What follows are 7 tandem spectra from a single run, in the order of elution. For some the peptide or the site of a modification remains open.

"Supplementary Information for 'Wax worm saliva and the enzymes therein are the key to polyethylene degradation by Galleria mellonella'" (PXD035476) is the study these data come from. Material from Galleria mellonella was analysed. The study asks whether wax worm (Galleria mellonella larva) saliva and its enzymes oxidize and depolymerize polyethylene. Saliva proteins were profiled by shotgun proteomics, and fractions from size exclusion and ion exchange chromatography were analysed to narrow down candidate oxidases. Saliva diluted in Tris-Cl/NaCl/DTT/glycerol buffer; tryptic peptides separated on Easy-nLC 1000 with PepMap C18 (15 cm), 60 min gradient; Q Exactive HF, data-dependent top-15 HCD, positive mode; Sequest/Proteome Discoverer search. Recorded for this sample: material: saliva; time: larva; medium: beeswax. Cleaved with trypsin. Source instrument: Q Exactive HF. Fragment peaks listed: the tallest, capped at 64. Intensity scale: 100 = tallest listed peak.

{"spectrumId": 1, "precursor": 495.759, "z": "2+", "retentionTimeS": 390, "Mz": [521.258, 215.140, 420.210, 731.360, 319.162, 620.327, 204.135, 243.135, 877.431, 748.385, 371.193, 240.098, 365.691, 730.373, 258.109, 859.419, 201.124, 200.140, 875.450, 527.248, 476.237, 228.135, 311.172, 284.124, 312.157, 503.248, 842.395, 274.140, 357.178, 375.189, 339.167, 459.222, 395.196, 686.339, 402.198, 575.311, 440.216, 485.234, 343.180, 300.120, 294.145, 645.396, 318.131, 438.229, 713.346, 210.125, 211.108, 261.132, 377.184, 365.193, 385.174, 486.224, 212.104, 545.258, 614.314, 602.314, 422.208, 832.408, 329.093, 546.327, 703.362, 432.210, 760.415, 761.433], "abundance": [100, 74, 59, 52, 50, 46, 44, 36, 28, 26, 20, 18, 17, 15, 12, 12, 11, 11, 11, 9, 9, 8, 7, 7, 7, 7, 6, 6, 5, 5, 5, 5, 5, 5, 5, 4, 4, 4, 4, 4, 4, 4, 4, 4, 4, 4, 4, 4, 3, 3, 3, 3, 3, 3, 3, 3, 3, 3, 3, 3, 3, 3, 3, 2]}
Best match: IEQVTTDK(cam) (0.55) / IEQVTTD(cam)K (0.20)
These differ only in where the modification sits.
Assignments, assuming the first: 200.140: internal QV-CO, 201.124: internal VT, 204.135: y1, 215.140: a2, 228.135: internal QV, 240.098: internal EQ-H2O, 243.135: b2, 258.109: internal EQ, 261.132: y4 2+, 300.120: internal TTD-H2O, 318.131: internal TTD, 319.162: y2, 339.167: internal EQV-H2O, 357.178: internal EQV, 365.691: y6-H2O 2+, 371.193: b3, 402.198: y3-H2O, 420.210: y3, 503.248: y4-H2O, 521.258: y4, 602.314: y5-H2O, 620.327: y5, 730.373: y6-H2O, 731.360: y6-NH3, 748.385: y6, 859.419: y7-H2O, 877.431: y7

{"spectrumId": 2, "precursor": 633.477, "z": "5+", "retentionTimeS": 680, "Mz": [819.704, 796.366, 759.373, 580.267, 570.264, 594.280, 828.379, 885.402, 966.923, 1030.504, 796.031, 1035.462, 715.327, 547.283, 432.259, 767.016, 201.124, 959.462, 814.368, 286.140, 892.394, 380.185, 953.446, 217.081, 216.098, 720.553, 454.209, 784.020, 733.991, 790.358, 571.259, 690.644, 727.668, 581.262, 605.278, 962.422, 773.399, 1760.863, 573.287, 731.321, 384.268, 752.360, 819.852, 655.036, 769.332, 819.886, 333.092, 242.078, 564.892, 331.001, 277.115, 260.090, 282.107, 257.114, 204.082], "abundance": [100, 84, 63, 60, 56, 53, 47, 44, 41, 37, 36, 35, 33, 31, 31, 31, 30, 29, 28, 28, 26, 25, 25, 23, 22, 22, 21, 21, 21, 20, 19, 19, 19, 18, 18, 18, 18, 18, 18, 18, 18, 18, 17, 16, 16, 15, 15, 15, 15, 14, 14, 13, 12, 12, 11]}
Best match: GDLSN(deam)GC(cam)ASTGAHYNPENQPHGHPDDKER isolated at M+2 (0.90)
Modified residues: deamidation on N5 and carbamidomethylation on C7 | Explained intensity: 51% | Species: Galleria mellonella
Assignments: 201.124: internal LS, 242.078: internal SN(deam)G-H2O, 260.090: internal SN(deam)G, 286.140: b3, 380.185: y6 2+, 432.259: y3, 547.283: y4, 594.280: y10 2+, 690.644: y17 3+, 715.327: y12 2+, 759.373: y6, 767.016: y20 3+, 796.031: y21 3+, 796.366: y21 3+ iso1, 819.704: y22 3+, 828.379: y14 2+, 885.402: y15 2+, 953.446: y8, 966.923: y16 2+, 1035.462: y17 2+

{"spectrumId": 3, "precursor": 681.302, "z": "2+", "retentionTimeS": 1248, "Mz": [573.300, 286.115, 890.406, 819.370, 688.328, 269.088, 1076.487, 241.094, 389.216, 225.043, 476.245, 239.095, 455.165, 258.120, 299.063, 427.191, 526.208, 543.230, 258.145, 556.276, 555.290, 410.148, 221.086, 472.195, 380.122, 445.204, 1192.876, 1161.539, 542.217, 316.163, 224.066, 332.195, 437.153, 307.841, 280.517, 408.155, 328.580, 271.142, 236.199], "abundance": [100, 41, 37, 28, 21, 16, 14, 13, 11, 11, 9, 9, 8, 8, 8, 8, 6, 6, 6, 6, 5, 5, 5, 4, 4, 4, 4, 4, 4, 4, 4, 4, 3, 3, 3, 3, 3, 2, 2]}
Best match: (cam)-NNWAMDPSGGQK (0.50)
Assignments: 258.120: a2, 258.145: y2-NH3, 269.088: b2-NH3, 286.115: b2, 332.195: y3, 389.216: y4, 455.165: b3-NH3, 472.195: b3, 476.245: y5, 526.208: b4-NH3, 543.230: b4, 555.290: y6-H2O, 556.276: y6-NH3, 573.300: y6, 688.328: y7, 819.370: y8, 890.406: y9, 1076.487: y10

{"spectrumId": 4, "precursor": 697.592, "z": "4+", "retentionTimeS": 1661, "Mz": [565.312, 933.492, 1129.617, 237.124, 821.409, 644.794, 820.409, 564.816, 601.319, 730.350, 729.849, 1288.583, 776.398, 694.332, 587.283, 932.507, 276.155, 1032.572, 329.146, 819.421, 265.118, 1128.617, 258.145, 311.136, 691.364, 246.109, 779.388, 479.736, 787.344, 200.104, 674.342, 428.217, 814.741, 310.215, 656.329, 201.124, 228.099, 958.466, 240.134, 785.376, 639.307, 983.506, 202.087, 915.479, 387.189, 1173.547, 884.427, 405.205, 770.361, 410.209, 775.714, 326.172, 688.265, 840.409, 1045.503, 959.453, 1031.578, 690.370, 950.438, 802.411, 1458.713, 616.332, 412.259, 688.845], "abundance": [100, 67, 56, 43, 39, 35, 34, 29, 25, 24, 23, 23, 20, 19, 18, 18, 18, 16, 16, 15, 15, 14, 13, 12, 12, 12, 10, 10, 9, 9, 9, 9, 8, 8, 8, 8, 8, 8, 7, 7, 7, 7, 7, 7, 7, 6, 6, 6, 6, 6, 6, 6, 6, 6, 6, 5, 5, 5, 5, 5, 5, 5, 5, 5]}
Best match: SGTTVELKNN(deam)GQVAVN(deam)GASHGYPVEEK (0.70) / SGTTVELKN(deam)NGQVAVN(deam)GASHGYPVEEK (0.15)
These differ only in where the modification sits.
Species: Galleria mellonella
Assignments, assuming the first: 228.099: b3-H2O, 246.109: b3, 258.145: y2-H2O, 276.155: y2, 326.172: internal PVE, 329.146: b4-H2O, 387.189: y3-H2O, 405.205: y3, 428.217: b5-H2O, 479.736: y8 2+, 587.283: y11 2+, 601.319: y5, 644.794: y12 2+, 656.329: b20 3+, 694.332: y13 2+, 729.849: y14 2+, 730.350: y14 2+ iso1, 779.388: y15 2+, 821.409: y7, 958.466: y8, 1045.503: b10, 1173.547: y11, 1288.583: y12, 1458.713: y14

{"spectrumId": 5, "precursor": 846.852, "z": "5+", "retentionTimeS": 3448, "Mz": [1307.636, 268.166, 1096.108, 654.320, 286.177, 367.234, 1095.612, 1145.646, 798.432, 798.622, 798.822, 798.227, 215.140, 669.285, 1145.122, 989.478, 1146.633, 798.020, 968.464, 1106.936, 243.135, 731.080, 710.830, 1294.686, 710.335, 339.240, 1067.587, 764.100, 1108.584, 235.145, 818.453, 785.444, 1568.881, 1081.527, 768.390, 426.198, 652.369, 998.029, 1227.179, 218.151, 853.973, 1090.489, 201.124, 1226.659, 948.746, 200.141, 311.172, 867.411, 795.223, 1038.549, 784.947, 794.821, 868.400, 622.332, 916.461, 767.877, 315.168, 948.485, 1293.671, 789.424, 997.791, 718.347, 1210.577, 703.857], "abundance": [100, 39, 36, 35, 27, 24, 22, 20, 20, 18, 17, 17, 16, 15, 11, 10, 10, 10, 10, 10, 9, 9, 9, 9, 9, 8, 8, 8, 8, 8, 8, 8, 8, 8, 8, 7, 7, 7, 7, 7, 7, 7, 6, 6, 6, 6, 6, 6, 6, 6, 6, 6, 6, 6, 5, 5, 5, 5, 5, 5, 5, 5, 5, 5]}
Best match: IEPVNDQDPEGQKLNVYVGGGSLIHPQVVLTAAHYVATAK isolated at M+2 (0.80)
Assignments: 200.141: y2-H2O, 201.124: y2-NH3, 215.140: a2, 218.151: y2, 243.135: b2, 311.172: y9 3+, 652.369: y6, 784.947: y15 2+, 785.444: y15 2+ iso1, 789.424: y7, 798.020: y38 5+, 798.227: y38 5+ iso1, 798.432: y38 5+ iso2, 1095.612: y22 2+, 1096.108: y22 2+ iso1, 1145.646: y11, 1226.659: y24 2+, 1568.881: y15

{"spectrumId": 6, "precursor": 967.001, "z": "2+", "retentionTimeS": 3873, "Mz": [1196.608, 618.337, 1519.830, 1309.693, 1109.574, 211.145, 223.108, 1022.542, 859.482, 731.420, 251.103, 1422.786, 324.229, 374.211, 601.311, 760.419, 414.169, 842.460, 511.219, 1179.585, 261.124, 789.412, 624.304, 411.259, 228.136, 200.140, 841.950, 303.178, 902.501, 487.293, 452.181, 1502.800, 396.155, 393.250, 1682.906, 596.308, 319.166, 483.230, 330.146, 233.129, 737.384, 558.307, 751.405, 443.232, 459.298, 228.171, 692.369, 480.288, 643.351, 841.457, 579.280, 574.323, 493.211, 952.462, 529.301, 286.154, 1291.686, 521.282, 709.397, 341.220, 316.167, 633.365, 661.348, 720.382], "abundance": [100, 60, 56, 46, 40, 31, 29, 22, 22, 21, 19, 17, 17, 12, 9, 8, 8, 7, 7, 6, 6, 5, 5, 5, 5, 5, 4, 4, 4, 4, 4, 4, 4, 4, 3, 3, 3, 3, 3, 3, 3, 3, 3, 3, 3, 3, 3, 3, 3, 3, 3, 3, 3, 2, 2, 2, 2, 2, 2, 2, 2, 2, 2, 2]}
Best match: SYYPLLSSYQLPFAQR (0.99)
Modified residues: none | Explained intensity: 88% | Species: Galleria mellonella | Termini: one end was not made by the enzyme
Assignments: 211.145: internal PL, 223.108: a2, 233.129: internal YP-CO, 251.103: b2, 261.124: internal YP, 286.154: y2-NH3, 303.178: y2, 316.167: internal PFA, 324.229: internal PLL, 374.211: y3, 396.155: b3-H2O, 411.259: internal PLLS, 414.169: b3, 487.293: internal YPLL, 493.211: b4-H2O, 511.219: b4, 521.282: y4, 596.308: a5, 601.311: y5-NH3, 618.337: y5, 624.304: b5, 709.397: a6, 731.420: y6, 737.384: b6, 760.419: y13 2+, 841.950: y14 2+, 842.460: y7-NH3, 859.482: y7, 1022.542: y8, 1109.574: y9, 1179.585: y10-NH3, 1196.608: y10, 1291.686: y11-H2O, 1309.693: y11, 1422.786: y12, 1502.800: y13-NH3, 1519.830: y13, 1682.906: y14

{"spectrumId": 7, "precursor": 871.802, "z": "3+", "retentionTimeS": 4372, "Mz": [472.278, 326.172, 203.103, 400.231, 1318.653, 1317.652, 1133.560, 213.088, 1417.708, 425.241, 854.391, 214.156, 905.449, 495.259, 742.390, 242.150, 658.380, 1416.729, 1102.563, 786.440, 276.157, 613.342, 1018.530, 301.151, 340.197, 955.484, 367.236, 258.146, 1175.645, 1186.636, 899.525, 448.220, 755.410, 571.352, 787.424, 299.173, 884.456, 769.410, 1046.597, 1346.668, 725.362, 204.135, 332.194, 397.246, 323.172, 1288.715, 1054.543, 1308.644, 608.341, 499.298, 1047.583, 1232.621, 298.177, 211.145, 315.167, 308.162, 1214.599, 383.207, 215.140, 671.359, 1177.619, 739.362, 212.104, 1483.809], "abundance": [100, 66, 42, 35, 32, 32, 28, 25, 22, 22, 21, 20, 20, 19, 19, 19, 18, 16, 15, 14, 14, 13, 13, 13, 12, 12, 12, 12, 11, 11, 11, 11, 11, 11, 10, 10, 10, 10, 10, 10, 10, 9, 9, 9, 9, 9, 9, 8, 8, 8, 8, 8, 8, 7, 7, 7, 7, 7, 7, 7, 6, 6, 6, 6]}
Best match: QLGLETDDPNKLLEFLQSVPVEK isolated at M+1 (0.75) / QLGLETDDPN(deam)KLLEFLQSVPVEK (0.25)
Either deamidation, or the instrument picked a heavier isotope.
Species: Galleria mellonella
Assignments, assuming the first: 214.156: a2, 242.150: b2, 258.146: y2-H2O, 276.157: y2, 299.173: b3, 308.162: internal PVE-H2O, 315.167: internal QSV, 326.172: internal PVE, 340.197: internal PNK, 425.241: internal VPVE, 472.278: y4, 571.352: y5, 658.380: y6, 739.362: b7-H2O, 769.410: y7-NH3, 786.440: y7, 854.391: b8-H2O, 899.525: y8, 1046.597: y9, 1175.645: y10, 1177.619: y21-NH3 2+, 1288.715: y11